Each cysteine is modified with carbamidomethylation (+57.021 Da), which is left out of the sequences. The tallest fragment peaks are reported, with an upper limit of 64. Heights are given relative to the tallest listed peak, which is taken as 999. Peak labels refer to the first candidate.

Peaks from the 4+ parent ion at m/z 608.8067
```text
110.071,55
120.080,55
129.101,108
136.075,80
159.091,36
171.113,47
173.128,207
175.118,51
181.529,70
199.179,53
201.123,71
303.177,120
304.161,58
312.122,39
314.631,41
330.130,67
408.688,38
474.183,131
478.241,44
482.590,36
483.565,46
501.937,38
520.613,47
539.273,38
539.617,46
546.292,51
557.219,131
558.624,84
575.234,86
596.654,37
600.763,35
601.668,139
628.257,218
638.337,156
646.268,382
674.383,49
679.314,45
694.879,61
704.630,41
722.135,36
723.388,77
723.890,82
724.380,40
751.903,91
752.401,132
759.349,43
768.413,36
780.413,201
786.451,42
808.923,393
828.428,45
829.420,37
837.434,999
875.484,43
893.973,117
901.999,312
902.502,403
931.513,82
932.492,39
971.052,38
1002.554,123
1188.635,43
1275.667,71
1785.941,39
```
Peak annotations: 175.118 y1+, 304.161 y2+, 546.292 y4+, 674.383 y5+, 931.513 y7+, 1002.554 y8+, 1188.635 y9+, 1275.667 y10+, 638.337 y10++, 694.879 y11++, 723.388 y12++, 482.590 y12+++, 751.903 y13++, 780.413 y14++, 520.613 y14+++, 808.923 y15++, 539.617 y15+++, 837.434 y16++, 558.624 y16+++, 893.973 y17++, 474.183 b5+, 575.234 b6+, 646.268 b7+, 759.349 b8+, 828.428 y16-H2O++, 557.219 b6-H2O+, 628.257 b7-H2O+, 171.113 LG internal, 173.128 LS-CO internal, 201.123 LS internal, 159.091 W immonium, 723.890 y12++ M+1, 752.401 y13++ M+1
Suggested sequence: PSSSDTALGGGGGLSWAEKKLEER [99%]
Molecular formula: C103H166N30O38; Calculated monoisotopic mass: 2431.1979 Da; Precursor mass error: -0.1 ppm; Bonds covered: 17 of 23; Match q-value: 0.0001; Source protein: Cyclin-dependent kinase 13 (CDK13, Q14004); Stretches of unproven order: P1-D5, E18-K19, L21-E22

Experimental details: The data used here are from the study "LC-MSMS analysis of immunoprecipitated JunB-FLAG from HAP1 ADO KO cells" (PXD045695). The sample under study is from Homo sapiens. Recorded for this sample: strain: HAP1; material: cells; genotype: ADO knockout, transfected with JUNB-FLAG plasmid; health: chronic myelogenous leukemia derived cell line; treatment: non-targeting control siRNA; dose: 25 nM siRNA; medium: IMDM; extract: JUNB-FLAG immunoprecipitation (Flag-Trap), Arg-C digest. The instrument in this experiment was Orbitrap Eclipse; ions were fragmented by HCD.